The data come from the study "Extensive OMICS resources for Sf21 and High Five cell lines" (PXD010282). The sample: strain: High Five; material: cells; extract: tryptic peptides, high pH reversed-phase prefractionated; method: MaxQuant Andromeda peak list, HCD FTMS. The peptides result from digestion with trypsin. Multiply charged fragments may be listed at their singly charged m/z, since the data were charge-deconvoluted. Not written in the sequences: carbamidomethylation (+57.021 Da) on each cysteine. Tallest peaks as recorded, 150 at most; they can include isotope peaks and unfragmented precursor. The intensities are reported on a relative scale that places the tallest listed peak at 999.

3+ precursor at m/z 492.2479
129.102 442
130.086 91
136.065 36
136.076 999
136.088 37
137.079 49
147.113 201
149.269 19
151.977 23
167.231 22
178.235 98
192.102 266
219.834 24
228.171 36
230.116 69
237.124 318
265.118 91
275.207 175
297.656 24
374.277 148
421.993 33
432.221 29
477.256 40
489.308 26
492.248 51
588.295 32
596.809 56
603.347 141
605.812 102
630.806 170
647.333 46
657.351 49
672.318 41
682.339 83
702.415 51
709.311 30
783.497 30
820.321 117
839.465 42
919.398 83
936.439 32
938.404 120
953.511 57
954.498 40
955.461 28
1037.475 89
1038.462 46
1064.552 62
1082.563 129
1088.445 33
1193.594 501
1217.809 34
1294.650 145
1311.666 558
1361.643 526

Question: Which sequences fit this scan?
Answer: YTQENHVNDVKK, confident

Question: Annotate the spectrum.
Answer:
ion	m/z
imm. Y	136.076
y11	1311.666
y10-NH3	1193.594
y1-H2O	129.102
a2	237.124
y1	147.113
y2	275.207
y3	374.277
y11-NH3	1294.650
y5	603.347
y9	1082.563
y10^2	605.812
y1-NH3	130.086
b2	265.118
int(TQ)	230.116
y9-H2O	1064.552
y8	953.511
y10-H2O^2	596.809
p^3	492.248
y6	702.415
imm. Y 13C	137.079
y11-H2O^2	647.333
y7	839.465
y8^2	477.256
int(VK)	228.171
y4	489.308

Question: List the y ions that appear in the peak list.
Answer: y1, y2, y3, y4, y5, y6, y7, y8, y9, y10 and y11.

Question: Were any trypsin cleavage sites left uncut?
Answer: After K11; 1 in total.

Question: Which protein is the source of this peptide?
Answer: Uncharacterized protein LOC113498898 isoform X1 (LOC113498898, A0A7E5W2X2, Trichoplusia ni), residues 226 to 237.